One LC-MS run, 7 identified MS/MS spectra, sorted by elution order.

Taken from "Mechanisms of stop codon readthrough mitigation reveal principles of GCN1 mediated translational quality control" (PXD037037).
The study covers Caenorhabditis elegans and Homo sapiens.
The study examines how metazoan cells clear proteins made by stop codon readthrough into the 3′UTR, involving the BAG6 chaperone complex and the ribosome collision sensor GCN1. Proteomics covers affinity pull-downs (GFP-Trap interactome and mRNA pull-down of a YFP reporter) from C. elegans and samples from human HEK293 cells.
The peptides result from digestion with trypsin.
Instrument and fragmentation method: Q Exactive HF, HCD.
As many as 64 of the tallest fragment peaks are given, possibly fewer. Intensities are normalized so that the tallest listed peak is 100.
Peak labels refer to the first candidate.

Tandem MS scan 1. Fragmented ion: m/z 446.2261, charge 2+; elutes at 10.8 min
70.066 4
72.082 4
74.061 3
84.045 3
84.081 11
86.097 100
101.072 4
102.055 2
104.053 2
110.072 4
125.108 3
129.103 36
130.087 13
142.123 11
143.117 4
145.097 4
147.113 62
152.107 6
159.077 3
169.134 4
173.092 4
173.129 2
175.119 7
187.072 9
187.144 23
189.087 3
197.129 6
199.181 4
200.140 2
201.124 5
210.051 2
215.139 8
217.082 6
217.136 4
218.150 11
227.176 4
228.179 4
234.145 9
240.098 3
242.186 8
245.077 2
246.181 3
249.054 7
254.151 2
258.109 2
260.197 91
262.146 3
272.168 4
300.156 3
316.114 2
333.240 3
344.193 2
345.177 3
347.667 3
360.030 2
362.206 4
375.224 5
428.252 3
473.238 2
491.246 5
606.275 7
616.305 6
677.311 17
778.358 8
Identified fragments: 74.061 (immonium T), 84.045 (immonium E-18), 84.081 (immonium K-17), 86.097 (immonium L/I), 101.072 (immonium Q), 102.055 (immonium E), 129.103 (y1-18), 130.087 (y1-17), 145.097 (int. TA-28), 147.113 (y1), 159.077 (int. AD-28), 173.092 (int. TA), 187.072 (int. AD), 187.144 (a2), 197.129 (b2-18), 215.139 (b2), 217.082 (int. DE-28), 234.145 (y2), 240.098 (int. EQ-18), 245.077 (int. DE), 258.109 (int. EQ), 316.114 (int. ADE), 344.193 (y3-18), 345.177 (y3-17), 362.206 (y3), 473.238 (y4-18), 491.246 (y4), 606.275 (y5), 677.311 (y6), 778.358 (y7)
Plausible peptides: {"LTADEQSK": "high"}

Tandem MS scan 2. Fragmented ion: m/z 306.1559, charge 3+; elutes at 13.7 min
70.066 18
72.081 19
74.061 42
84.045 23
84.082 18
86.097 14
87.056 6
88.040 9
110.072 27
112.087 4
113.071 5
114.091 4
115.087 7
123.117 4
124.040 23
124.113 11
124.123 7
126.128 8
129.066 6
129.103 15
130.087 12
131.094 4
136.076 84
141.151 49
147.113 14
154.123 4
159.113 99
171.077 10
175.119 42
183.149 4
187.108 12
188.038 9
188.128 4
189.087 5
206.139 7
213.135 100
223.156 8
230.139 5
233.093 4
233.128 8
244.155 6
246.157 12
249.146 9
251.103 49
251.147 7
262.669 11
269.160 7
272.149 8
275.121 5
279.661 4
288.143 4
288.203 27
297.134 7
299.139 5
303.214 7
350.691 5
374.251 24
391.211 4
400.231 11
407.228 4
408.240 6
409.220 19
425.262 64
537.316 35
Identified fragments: 74.061 (y1^2), 84.082 (immonium K-17), 88.040 (immonium D), 112.087 (immonium R-17), 129.103 (y1-18), 130.087 (y1-17), 136.076 (immonium Y), 147.113 (y1), 189.087 (a2), 269.160 (y4^2), 303.214 (y2), 350.691 (y5^2), 374.251 (y3), 391.211 (int. YAR), 537.316 (y4)
Plausible peptides: {"TDYYARK": "high"}

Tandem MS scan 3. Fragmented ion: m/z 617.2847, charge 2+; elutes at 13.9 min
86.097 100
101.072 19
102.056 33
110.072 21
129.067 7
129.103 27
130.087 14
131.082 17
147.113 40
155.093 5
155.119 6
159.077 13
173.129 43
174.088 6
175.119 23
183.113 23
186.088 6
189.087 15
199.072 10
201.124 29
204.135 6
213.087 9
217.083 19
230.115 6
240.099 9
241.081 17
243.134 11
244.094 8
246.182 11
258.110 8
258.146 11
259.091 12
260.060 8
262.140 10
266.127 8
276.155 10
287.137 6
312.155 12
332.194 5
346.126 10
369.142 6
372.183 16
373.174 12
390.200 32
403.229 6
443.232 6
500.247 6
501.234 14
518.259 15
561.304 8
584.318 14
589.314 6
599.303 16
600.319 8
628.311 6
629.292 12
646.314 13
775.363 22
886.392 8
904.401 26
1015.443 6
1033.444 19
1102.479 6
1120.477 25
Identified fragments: 86.097 (immonium L/I), 101.072 (immonium Q), 102.056 (immonium E), 129.103 (y1-18), 130.087 (y1-17), 147.113 (y1), 173.129 (a2), 183.113 (b2-18), 189.087 (int. SE-28), 199.072 (int. SE-18), 201.124 (b2), 217.083 (int. SE), 230.115 (int. EQ-28), 240.099 (int. EQ-18), 241.081 (int. EE-18), 244.094 (int. NE), 258.110 (int. EQ), 258.146 (y2-18), 259.091 (int. EE), 276.155 (y2), 312.155 (b3-18), 346.126 (int. SEE), 373.174 (y3-17), 390.200 (y3), 500.247 (y4-18), 501.234 (y4-17), 518.259 (y4), 628.311 (y5-18), 629.292 (y5-17), 646.314 (y5), 775.363 (y6), 886.392 (y7-18), 904.401 (y7), 1015.443 (y8-18), 1033.444 (y8), 1120.477 (y9)
Plausible peptides: {"LSEEEQQNEK": "high"}

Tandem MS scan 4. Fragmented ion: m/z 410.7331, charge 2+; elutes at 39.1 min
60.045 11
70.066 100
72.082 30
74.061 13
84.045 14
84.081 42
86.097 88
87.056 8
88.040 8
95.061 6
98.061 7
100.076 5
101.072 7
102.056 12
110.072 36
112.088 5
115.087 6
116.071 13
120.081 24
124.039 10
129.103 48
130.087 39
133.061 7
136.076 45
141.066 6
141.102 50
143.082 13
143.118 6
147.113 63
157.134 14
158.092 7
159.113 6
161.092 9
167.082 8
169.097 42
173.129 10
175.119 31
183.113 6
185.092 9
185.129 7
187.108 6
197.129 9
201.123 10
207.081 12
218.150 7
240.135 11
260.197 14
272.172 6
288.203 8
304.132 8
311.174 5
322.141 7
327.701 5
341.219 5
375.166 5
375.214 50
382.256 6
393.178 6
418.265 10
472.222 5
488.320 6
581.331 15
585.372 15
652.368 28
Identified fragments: 60.045 (immonium S), 70.066 (immonium P), 84.081 (immonium K-17), 86.097 (immonium L/I), 129.103 (y1-18), 130.087 (y1-17), 136.076 (immonium Y), 141.102 (a2), 147.113 (y1), 157.134 (int. AL-28), 169.097 (b2), 185.129 (int. AL), 201.123 (y4-17^2), 240.135 (b3), 260.197 (y2), 322.141 (int. AYS), 375.214 (y7^2), 393.178 (int. AYSA), 418.265 (y4), 472.222 (b5-18), 581.331 (y5), 652.368 (y6)
Plausible peptides: {"APAYSALK": "high"}

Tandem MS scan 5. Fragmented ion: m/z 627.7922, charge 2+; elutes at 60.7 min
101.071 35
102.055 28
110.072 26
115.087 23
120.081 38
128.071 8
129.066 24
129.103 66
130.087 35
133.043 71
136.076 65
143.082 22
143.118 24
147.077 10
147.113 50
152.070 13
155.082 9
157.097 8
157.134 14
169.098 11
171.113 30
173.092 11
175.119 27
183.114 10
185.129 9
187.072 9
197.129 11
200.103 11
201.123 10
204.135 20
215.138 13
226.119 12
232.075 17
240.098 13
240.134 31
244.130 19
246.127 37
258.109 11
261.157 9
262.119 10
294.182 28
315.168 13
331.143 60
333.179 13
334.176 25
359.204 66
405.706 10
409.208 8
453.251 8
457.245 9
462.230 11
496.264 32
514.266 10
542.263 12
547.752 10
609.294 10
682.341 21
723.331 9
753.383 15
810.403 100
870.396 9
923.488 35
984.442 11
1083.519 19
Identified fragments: 101.071 (immonium Q), 102.055 (immonium E), 115.087 (a2), 120.081 (immonium F), 129.103 (y1-18), 130.087 (y1-17), 143.082 (b2), 147.113 (y1), 204.135 (y2), 315.168 (y3-18), 333.179 (y3), 547.752 (y9-18^2), 609.294 (y5), 723.331 (y6), 870.396 (y7), 984.442 (y8)
Plausible peptides: {"AAQNFNFEEGK": "high"}
Looks chimeric with: VAC[+57.0215]IGAWHPSR [z=2] - 171.113 (b2), 175.119 (y1), 331.143 (b3), 359.204 (y3), 496.264 (y4), 682.341 (y5), 753.383 (y6), 810.403 (y7), 923.488 (y8), 1083.519 (y9)

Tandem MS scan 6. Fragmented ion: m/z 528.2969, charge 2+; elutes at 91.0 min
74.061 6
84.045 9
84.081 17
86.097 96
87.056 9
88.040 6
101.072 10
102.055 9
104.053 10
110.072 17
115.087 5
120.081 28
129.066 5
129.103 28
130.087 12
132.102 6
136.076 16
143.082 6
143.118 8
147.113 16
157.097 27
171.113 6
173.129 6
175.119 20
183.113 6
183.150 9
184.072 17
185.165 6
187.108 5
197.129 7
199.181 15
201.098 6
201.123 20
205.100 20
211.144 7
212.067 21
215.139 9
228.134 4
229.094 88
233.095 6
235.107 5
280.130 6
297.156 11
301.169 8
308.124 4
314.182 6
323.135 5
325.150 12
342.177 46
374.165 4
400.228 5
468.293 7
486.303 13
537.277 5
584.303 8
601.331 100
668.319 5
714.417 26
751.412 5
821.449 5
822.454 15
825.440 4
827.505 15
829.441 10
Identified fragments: 74.061 (immonium T), 86.097 (immonium L/I), 87.056 (a1), 88.040 (immonium D), 183.150 (int. LP-28), 197.129 (int. LT-18), 201.098 (a2), 211.144 (int. LP), 212.067 (b2-17), 215.139 (int. LT), 228.134 (int. NL), 229.094 (b2), 301.169 (y5^2), 314.182 (a3), 325.150 (b3-17), 342.177 (b3), 374.165 (y3-17), 468.293 (int. PLTR), 584.303 (y5-17), 601.331 (y5), 714.417 (y6), 827.505 (y7)
Plausible peptides: {"NNLLPLTRD": "fairly high"}

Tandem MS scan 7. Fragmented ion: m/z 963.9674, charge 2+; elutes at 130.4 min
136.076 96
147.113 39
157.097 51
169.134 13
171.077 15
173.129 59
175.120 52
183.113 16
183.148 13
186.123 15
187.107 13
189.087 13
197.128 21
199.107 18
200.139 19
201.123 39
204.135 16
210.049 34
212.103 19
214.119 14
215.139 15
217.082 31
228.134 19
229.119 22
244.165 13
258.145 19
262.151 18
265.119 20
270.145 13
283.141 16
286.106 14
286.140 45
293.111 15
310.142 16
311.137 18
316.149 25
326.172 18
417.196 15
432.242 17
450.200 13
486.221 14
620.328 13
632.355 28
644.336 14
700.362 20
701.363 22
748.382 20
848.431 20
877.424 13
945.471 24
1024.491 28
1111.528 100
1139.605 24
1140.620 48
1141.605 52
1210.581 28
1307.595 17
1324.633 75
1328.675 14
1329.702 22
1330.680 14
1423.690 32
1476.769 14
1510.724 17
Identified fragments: 173.129 (a2), 175.120 (y1), 183.113 (b2-18), 201.123 (b2), 262.151 (y2), 316.149 (b3), 417.196 (b4), 486.221 (b5-18), 620.328 (y5), 748.382 (y6), 877.424 (y7), 1024.491 (y8), 1111.528 (y9), 1210.581 (y10), 1307.595 (b12), 1324.633 (y11), 1423.690 (y12), 1510.724 (y13)
Plausible peptides: {"SLDTSVNVSFEQMNLSR": "high"}